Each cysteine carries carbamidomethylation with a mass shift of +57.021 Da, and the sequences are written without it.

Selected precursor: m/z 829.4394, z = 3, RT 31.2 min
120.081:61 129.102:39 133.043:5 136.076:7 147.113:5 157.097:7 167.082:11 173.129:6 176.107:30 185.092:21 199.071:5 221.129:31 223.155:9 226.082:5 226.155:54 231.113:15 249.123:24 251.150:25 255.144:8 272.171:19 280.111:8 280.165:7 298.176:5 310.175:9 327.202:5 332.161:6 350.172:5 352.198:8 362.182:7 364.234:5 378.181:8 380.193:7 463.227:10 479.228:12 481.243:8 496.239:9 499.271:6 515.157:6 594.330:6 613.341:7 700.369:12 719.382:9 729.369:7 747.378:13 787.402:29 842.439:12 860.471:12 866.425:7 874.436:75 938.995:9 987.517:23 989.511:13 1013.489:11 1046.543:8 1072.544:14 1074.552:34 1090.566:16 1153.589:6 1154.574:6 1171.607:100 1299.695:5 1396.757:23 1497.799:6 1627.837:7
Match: FTFTLHLETPKPSISSSNLNPR, confident
Molecular formula: C112H176N30O34; Theoretical neutral mass: 2485.2965 Da; Mass error: -0.1 ppm; Backbone bonds with an ion: 15 of 21
Matched peaks: 272.171 = y2, 613.341 = y5, 700.369 = y6, 787.402 = y7, 874.436 = y8, 987.517 = y9, 1074.552 = y10, 1171.607 = y11, 1299.695 = y12, 1396.757 = y13, 1497.799 = y14, 938.995 = y17++, 249.123 = b2, 747.378 = b6, 860.471 = b7, 989.511 = b8, 1090.566 = b9, 255.144 = y2-NH3, 1153.589 = y11-H2O, 1154.574 = y11-NH3, 231.113 = b2-H2O, 378.181 = b3-H2O, 479.228 = b4-H2O, 729.369 = b6-H2O, 842.439 = b7-H2O, 1072.544 = b9-H2O, 221.129 = a2, 719.382 = a6, 157.097 = internal PS-CO, 167.082 = internal PS-H2O, 185.092 = internal PS, 223.155 = internal LH-CO, 226.155 = internal PK, 251.150 = internal LH, 280.165 = internal PSI-H2O, 298.176 = internal PSI, 327.202 = internal TPK, 332.161 = internal TFT-H2O, 350.172 = internal TFT, 352.198 = internal TLH, 362.182 = internal HLE-H2O, 364.234 = internal LHL, 380.193 = internal HLE, 481.243 = internal HLET, 120.081 = imm(F)

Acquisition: Organism: Homo sapiens. Conditions of this sample: material: serum; clinical group: HLA-conferred type 1 diabetes risk; time: time of delivery. Protease: trypsin. MS instrument: Q Exactive HF | fragmentation: HCD.